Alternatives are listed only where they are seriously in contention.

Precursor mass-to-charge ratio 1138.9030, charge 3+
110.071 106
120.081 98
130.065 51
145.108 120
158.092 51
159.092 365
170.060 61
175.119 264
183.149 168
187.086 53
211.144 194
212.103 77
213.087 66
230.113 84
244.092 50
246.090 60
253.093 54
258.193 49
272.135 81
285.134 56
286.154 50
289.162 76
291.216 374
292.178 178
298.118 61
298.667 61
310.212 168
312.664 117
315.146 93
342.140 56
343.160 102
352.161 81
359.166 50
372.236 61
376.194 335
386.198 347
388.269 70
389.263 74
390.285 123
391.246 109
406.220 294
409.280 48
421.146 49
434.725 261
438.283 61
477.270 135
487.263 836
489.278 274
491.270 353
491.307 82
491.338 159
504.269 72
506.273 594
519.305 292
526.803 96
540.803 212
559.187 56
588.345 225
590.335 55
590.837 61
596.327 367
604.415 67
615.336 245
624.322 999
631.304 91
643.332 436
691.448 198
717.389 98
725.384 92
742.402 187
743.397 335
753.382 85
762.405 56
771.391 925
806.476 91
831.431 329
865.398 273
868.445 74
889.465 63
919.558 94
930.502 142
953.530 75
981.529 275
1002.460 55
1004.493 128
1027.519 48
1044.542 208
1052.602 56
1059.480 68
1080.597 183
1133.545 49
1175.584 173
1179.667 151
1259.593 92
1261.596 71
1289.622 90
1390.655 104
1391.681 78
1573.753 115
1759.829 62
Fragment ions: y1 +R at 175.119 | y2 +N at 289.162 | y3 +S at 376.194 | y4 +I at 489.278 | y5 +V at 588.345 | y6 +E at 717.389 | y7 +N at 831.431 | y8 +V at 930.502 | y9 +N at 1044.542 | y10 +M at 1175.584 | y11 +N at 1289.622 | b1 +[iTRAQ4plex]-L at 258.193 | b2 +N at 372.236 | b3 +D at 487.263 | b4 +H at 624.322 | b4++ at 312.664 | b5 +F at 771.391 | b5++ at 386.198 | b6 +P at 868.445 | b6++ at 434.725 | b7 +L at 981.529 | b7++ at 491.270 | b8 +V at 1080.597 | b8++ at 540.803 | b9 +V at 1179.667 | b9++ at 590.335 | y1-NH3 at 158.092 | y2-NH3 at 272.135 | y3-NH3 at 359.166 | y9-NH3 at 1027.519 | b5-H2O at 753.382 | b15-H2O++ at 889.465 | a4 at 596.327 | a5 at 743.397 | a7 at 953.530 | a8 at 1052.602 | PL-CO internal at 183.149 | PL internal at 211.144 | QT-H2O internal at 212.103 | QT internal at 230.113 | NE internal at 244.092 | NM internal at 246.090 | DH internal at 253.093 | HF internal at 285.134 | VW internal at 286.154 | PLV internal at 310.212 | WQ internal at 315.146 | VNE internal at 343.160 | PLVV internal at 409.280 | Imm-H at 110.071 | Imm-F at 120.081 | Imm-W at 159.092 | cleaved tag at 145.108 | b9++ 13C at 590.837
Leading candidate: [iTRAQ4plex]-LNDHFPLVVWQTGSGTQTNMNVNEVISNR
Certainty: 0.99
PTMs: an iTRAQ 4-plex tag on the N-terminus
Formula: C145[13C]3H232N43[15N]O47S
Error: -1.1 ppm
Explained intensity: 63%
Cleavages seen: 20 of 28
Taxon: Mus musculus

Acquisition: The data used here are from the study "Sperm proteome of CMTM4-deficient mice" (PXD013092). Source species: Mus musculus. Sample details: material: sperm; itraq mix: Cmtm4 knockout and wild type. Protein digestion was performed with trypsin. Recorded on Q Exactive.